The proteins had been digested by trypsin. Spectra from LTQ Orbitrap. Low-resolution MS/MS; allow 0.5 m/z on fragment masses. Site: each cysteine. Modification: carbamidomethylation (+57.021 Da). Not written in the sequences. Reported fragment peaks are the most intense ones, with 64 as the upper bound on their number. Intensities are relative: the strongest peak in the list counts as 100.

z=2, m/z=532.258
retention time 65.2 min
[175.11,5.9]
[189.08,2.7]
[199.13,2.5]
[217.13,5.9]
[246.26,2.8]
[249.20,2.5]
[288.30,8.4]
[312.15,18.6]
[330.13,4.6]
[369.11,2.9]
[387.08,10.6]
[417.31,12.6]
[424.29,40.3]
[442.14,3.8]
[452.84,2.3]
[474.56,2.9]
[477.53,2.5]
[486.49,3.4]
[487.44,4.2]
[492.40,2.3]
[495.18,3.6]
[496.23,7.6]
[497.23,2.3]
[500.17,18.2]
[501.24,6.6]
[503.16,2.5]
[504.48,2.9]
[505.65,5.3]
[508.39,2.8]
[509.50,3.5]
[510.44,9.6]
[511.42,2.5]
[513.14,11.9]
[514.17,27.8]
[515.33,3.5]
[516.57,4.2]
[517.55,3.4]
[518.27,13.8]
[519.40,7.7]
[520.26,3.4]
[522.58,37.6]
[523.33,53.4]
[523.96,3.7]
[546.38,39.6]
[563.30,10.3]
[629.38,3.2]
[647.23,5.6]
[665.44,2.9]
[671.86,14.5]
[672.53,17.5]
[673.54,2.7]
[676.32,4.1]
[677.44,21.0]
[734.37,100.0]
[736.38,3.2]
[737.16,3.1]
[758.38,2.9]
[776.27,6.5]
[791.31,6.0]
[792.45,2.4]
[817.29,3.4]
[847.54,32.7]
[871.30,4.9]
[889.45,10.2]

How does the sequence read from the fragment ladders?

The precursor appears at m/z 532.258 with charge 2+; its neutral mass is 1062.501 Da.

y series (read from the C-terminus; start 19.018, water plus a proton):
y1 175.11: +156.09 = R
y2 288.30: +113.19 = L/I
y3 417.31: +129.01 = E
y4 546.38: +129.07 = E
y5 677.44: +131.06 = M
y6 734.37: +56.93 = G
y7 847.54: +113.17 = L/I
Subtracting the last y ion from MH+: 215.97 = perhaps D + T, or E + S (order unknown)

Take a proton (1.007) as the start and read the b series from the N-terminus:
b2 217.13: +216.12 = perhaps D + T, or E + S (order unknown)
b3 330.13: +113.00 = L/I
b5 518.27: +188.14 = perhaps G + M, or S + T (order unknown)
b6 647.23: +128.96 = E
b7 776.27: +129.04 = E
b8 889.45: +113.18 = L/I
Last b ion to whole peptide (MH+, less water): 156.05 = R

From these steps alone: [216.12]LGMEELR. Leu and Ile weigh the same, so both are written L.

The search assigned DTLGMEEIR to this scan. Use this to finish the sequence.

216.12 = DT (calculated 216.075)
The peptide's calculated mass is 1062.502 Da.

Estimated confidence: 0.99
Fragment matches: 175.11 y1; 189.08 a2; 199.13 b2-H2O; 217.13 b2; 288.30 y2; 312.15 b3-H2O; 330.13 b3; 417.31 y3; 424.29 y7++; 518.27 b5; 523.33 prec-H2O++; 546.38 y4; 629.38 b6-H2O; 647.23 b6; 677.44 y5; 734.37 y6; 758.38 b7-H2O; 776.27 b7; 847.54 y7; 889.45 b8